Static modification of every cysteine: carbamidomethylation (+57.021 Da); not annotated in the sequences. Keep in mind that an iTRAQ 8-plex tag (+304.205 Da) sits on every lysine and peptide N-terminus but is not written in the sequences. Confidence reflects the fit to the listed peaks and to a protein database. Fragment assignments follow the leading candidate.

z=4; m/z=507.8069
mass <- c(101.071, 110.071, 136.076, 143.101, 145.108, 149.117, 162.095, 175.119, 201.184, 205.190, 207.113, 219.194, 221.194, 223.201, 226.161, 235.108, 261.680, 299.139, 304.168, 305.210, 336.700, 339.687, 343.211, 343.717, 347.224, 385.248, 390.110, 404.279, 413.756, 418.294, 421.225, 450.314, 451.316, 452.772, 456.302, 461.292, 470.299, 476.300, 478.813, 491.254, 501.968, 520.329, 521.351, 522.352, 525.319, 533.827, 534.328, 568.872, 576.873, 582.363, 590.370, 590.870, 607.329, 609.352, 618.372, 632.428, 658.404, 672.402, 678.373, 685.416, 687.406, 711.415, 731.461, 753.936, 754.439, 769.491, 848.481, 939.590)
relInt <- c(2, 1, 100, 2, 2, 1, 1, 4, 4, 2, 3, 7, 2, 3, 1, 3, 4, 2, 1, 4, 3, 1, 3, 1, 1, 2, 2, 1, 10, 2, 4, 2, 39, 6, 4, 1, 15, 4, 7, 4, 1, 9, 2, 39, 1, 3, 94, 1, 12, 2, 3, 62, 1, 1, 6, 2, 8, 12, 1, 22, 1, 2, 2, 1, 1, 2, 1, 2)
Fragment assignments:
101.071 Q immonium
110.071 H immonium
136.076 Y immonium
207.113 int(YA-CO)
226.161 y1++
235.108 int(YA)
261.680 y2++
305.210 tag ion
343.211 y3++
385.248 b4++
413.756 b5++
418.294 b1
451.316 y1
461.292 b6-H2O++
470.299 b6++
522.352 y2
525.319 b7-H2O++
534.328 b7++
582.363 b8-NH3++
590.870 b8++
632.428 b3
672.402 b9++
685.416 y3
753.936 b10++
754.439 b10++ isotope
769.491 b4
848.481 y4
939.590 b6
Candidate: LTLHGLQLYYAK
Confidence in the match: 0.99
Modifications: only the fixed ones; Elemental formula: C82[13C]14H154N22[15N]2O23; Calculated mass: 2027.2029 Da; Explained intensity: 77%; Backbone bonds with an ion: 10 of 11; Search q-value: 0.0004; Organism: Phaeodactylum tricornutum; Order taken from the database: T2-L3

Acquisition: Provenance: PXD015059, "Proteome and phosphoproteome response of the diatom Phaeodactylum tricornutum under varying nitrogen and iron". This sample is of Phaeodactylum tricornutum origin. Conditions of this sample: material: cells. Digestion protease: trypsin. MS used: LTQ Orbitrap Velos.